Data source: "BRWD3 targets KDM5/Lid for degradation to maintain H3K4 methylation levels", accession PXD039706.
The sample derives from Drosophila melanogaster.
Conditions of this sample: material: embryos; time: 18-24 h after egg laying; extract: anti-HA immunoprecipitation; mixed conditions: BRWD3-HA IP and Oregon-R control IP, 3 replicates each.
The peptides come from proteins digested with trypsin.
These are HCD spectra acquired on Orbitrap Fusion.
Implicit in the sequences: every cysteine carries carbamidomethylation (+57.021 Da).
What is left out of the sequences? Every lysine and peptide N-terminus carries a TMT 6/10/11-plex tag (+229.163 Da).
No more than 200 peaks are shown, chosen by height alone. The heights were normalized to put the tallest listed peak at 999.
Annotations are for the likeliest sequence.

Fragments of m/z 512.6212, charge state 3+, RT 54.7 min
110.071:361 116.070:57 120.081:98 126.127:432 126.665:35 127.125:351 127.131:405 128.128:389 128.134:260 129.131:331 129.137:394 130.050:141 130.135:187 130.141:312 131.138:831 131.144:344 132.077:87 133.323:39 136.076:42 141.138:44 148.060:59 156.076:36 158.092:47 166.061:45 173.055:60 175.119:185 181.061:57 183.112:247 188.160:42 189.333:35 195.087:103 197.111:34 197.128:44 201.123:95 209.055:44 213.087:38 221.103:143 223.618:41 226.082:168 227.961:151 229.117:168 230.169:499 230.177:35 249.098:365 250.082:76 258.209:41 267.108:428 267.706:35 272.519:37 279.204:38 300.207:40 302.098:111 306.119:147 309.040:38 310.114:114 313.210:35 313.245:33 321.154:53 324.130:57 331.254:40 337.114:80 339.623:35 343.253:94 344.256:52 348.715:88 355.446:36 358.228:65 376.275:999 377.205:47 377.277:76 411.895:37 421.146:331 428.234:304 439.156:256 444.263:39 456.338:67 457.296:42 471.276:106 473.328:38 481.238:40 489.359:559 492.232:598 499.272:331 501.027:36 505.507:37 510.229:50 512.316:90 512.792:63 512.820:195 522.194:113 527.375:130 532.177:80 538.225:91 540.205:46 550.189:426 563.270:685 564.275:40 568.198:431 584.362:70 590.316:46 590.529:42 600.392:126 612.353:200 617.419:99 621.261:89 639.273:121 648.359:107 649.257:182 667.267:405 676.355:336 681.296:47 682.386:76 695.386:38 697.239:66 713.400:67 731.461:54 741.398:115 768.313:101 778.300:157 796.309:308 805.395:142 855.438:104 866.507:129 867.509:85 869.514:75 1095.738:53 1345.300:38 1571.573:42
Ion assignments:
  376.275 y(1)
  489.359 y(2)
  617.419 y(3)
  731.461 y(4)
  377.205 b(1)
  492.232 b(2)
  563.270 b(3)
  676.355 b(4)
  805.395 b(5)
  600.392 y(3)-NH3
  428.234 b(2)-CH4SO
  499.272 b(3)-CH4SO
  612.353 b(4)-CH4SO
  741.398 b(5)-CH4SO
  855.438 b(6)-CH4SO
  648.359 a(4)
  230.169 cleaved tag
  126.127 reporter ion
  127.125 reporter ion
  127.131 reporter ion
  128.128 reporter ion
  128.134 reporter ion
  129.131 reporter ion
  129.137 reporter ion
  130.135 reporter ion
  130.141 reporter ion
  131.138 reporter ion
  131.144 reporter ion
  377.277 y(1) iso1
  564.275 b(3) iso1
Interpretation: M[+15.9949]DALENQLK (very high)
Modified residues: oxidation on M1
Formula: C60[13C]8H116N14[15N]2O21S
Calculated monoisotopic mass: 1534.8431 Da
Matched intensity: 49%
Bond coverage: 8 of 8